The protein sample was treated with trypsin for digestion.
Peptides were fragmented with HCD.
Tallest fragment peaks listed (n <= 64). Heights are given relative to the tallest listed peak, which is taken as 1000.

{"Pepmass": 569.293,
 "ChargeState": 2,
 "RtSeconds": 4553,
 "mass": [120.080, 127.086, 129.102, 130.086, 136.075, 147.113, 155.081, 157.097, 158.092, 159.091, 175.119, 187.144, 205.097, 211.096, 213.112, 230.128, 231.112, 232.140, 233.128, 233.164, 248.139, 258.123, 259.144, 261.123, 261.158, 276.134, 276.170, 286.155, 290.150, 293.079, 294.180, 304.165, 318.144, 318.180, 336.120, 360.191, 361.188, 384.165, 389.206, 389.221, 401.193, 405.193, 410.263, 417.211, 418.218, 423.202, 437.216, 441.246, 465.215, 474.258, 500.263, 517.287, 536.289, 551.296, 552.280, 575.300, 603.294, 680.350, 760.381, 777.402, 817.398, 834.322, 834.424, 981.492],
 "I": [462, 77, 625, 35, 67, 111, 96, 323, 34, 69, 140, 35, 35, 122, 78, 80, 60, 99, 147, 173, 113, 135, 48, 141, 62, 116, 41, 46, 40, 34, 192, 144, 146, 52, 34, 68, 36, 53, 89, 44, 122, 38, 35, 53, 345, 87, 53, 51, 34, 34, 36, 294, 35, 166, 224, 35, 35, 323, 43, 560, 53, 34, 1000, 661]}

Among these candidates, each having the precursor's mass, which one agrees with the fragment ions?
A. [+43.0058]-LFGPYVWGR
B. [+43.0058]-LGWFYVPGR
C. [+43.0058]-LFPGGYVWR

(A)
Matched fragment ions of the b and y series: 13 for A, 4 for B and 7 for C.

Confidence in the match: 0.90
Marked peaks: immonium F (120.080) | internal GP-CO (127.086) | a1 (129.102) | immonium Y (136.075) | internal GP (155.081) | b1 (157.097) | y1-NH3 (158.092) | immonium W (159.091) | y1 (175.119) | internal FG (205.097) | y2 (232.140) | internal PY-CO (233.128) | y4++ (259.144) | internal PY (261.123) | a2 (276.170) | b2-H2O (286.155) | b2 (304.165) | internal GPY (318.144) | internal PYV (360.191) | b3 (361.188) | y6++ (389.206) | y3-NH3 (401.193) | internal GPYV (417.211) | y3 (418.218) | internal FGPY (465.215) | y4-NH3 (500.263) | y4 (517.287) | b5-H2O (603.294) | y5 (680.350) | y6-NH3 (760.381) | y6 (777.402) | y7-NH3 (817.398) | y7 (834.424) | y8 (981.492)